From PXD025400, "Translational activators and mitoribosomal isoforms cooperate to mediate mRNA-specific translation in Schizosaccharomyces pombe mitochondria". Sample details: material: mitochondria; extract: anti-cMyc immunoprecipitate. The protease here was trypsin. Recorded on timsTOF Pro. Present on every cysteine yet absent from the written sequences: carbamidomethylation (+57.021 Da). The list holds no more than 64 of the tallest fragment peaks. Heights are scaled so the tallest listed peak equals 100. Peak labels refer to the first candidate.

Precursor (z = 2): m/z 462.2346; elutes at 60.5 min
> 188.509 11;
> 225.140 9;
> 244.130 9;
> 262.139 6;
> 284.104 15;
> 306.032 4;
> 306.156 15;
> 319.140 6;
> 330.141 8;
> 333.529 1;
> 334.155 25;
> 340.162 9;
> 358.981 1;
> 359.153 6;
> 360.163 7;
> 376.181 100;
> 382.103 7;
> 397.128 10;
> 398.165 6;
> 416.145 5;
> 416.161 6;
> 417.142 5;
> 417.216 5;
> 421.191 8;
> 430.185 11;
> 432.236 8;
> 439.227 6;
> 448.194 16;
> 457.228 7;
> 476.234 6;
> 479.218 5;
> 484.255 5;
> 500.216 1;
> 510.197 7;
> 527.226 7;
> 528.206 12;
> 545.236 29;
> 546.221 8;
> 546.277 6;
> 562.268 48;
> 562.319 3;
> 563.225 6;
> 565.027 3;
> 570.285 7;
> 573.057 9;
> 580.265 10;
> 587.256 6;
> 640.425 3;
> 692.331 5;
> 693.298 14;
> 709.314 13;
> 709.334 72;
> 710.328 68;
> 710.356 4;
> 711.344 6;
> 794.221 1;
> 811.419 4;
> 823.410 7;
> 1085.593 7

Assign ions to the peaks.
262.139 [y2] | 376.181 [y3] | 562.268 [y4] | 709.334 [y5] | 244.130 [y2-H2O] | 359.153 [y3-NH3] | 545.236 [y4-NH3] | 563.225 [int FWND]

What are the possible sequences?
TLFWNDK
Confidence: confident

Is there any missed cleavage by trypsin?
No missed sites.

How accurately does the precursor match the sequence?
That is an error of -0.2 ppm, since the calculated m/z is 462.2347.

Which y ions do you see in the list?
y2, y3, y4 and y5.

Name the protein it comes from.
Cytochrome c oxidase subunit 13, mitochondrial (cox13, O74471), residues 115 to 121.